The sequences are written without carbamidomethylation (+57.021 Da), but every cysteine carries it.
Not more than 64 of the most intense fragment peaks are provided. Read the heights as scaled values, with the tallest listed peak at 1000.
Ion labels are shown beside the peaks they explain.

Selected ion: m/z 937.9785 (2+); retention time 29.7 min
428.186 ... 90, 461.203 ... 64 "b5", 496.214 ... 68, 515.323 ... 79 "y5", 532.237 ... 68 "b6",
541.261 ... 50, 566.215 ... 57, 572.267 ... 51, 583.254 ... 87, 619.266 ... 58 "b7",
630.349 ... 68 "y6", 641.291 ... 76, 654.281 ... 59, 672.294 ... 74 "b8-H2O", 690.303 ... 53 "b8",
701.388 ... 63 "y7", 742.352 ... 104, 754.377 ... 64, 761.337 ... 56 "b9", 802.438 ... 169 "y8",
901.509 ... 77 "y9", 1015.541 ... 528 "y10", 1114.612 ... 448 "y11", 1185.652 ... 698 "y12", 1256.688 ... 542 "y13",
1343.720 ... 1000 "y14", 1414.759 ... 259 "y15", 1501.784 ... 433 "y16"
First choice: ASSQSASAAVNVTADASIPK [99%]
Modifications: none
Chemical formula: C77H131N23O31
Monoisotopic mass: 1873.9381 Da
Precursor error: +2.3 ppm
Intensity explained: 87%
Species: Arabidopsis thaliana
Observed mass: 1873.942 Da
Specificity: one end was not made by the enzyme
Order not fixed by the main ion series: A1-Q4, A16-K20

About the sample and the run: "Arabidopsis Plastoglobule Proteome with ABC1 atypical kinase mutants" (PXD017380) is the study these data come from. The sample material stems from Arabidopsis thaliana. Sample details: strain: Col-0; time: 2.5 weeks growth; medium: soil, 16 hour photoperiod. Protease used: trypsin. The spectra were recorded on Q Exactive.